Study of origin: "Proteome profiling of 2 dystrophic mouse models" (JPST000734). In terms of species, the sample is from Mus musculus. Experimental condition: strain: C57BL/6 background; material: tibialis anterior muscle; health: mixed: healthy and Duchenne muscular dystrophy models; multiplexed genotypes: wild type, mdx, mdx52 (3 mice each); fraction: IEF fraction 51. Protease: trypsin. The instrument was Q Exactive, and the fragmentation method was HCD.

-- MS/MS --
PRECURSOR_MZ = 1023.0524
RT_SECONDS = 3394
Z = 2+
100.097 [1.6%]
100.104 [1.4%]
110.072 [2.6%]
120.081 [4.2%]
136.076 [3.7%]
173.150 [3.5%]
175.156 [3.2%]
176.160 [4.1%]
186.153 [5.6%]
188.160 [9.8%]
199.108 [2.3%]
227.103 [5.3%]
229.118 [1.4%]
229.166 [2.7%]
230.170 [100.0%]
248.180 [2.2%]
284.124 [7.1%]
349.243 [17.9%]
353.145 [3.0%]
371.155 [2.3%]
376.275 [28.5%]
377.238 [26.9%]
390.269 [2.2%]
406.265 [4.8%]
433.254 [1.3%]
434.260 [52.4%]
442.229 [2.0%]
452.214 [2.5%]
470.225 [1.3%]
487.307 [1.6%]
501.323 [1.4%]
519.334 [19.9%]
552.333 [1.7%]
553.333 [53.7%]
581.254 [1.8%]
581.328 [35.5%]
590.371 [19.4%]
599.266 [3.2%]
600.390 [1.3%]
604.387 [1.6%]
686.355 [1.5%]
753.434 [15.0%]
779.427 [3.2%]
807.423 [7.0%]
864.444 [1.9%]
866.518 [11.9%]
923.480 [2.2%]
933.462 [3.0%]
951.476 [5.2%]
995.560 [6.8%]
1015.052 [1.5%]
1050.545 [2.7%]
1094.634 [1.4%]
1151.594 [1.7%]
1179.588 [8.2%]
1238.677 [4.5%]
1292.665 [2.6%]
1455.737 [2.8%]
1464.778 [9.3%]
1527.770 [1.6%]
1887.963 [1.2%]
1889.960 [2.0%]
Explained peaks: 376.275 [y1], 519.334 [y2], 590.371 [y3], 753.434 [y4], 866.518 [y5], 995.560 [y6], 1094.634 [y7], 1238.677 [y9], 1464.778 [y11], 377.238 [b1], 434.260 [b2], 581.328 [b3], 807.423 [b5], 864.444 [b6], 951.476 [b7], 1050.545 [b8], 1179.588 [b9], 1292.665 [b10], 1455.737 [b11], 501.323 [y2-H2O], 933.462 [b7-H2O], 349.243 [a1], 406.265 [a2], 553.333 [a3], 779.427 [a5], 923.480 [a7], 1151.594 [a9], 199.108 [int PE-CO], 227.103 [int PE], 229.118 [int VE], 284.124 [int PEG], 371.155 [int PEGS], 470.225 [int PEGSV], 599.266 [int PEGSVE], 120.081 [immonium F], 136.076 [immonium Y], 230.170 [tag ion]
First choice: [TMT6plex]-FGFPEGSVELYAE[Methyl]K[TMT6plex]
Confidence in the match: 0.90
Modified residues: a TMT 6/10/11-plex tag on the N-terminus, methylation on E13 and a TMT 6/10/11-plex tag on K14
Theoretical neutral mass: 2044.0923 Da
Precursor error: -1.0 ppm
Explained intensity: 88%
Backbone bonds with an ion: 12 of 13
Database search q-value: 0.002
Protein match: Small ribosomal subunit protein uS3 (Rps3, P62908)
Species: Mus musculus
Measured neutral mass: 2044.090 Da
Order not fixed by the main ion series: P4-E5